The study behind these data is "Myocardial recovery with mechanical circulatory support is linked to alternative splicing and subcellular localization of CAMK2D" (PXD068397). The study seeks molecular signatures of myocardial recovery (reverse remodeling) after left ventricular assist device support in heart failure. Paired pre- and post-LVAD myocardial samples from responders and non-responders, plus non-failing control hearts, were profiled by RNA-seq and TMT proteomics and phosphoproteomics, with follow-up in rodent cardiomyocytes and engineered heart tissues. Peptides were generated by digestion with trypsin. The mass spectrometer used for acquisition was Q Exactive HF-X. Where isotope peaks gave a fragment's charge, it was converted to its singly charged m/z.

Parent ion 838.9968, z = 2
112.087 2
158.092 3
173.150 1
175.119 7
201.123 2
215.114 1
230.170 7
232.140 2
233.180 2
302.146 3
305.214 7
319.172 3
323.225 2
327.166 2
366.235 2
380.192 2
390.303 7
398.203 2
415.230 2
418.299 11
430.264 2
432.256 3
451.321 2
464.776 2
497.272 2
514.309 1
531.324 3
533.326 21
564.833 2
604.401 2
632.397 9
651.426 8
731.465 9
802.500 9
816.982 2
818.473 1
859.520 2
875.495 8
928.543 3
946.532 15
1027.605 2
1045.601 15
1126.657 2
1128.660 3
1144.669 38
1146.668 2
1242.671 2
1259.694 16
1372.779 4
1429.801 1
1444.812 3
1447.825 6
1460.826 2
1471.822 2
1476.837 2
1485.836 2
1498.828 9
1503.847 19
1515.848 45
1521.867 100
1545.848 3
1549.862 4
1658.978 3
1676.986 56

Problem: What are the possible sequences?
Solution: [TMTpro]-LDVVAGSVTVLSGR
Reliability: 0.99

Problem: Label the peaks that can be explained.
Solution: 112.09 [imm. R-NH3], 158.09 [y1-NH3], 175.12 [y1], 215.11 [y2-NH3], 232.14 [y2], 302.15 [y3-NH3], 305.21 [intact tag], 319.17 [y3], 390.30 [a1], 415.23 [y4-NH3], 418.30 [b1], 432.26 [y4], 531.32 [y5], 533.33 [b2], 604.40 [a3], 632.40 [b3], 731.47 [b4], 802.50 [b5], 818.47 [y8], 859.52 [b6], 875.50 [y9], 928.54 [b7-H2O], 946.53 [y10], 1027.61 [b8-H2O], 1126.66 [y12-H2O], 1128.66 [b9-H2O], 1144.67 [y12], 1146.67 [b9], 1242.67 [y13-NH3], 1259.69 [y13], 1676.99 [prec]

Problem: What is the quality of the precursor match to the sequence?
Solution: The computed m/z is 838.9969; the error is therefore -0.2 ppm.

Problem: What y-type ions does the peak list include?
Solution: y1, y2, y3, y4, y5, y8, y9, y10, y12 and y13.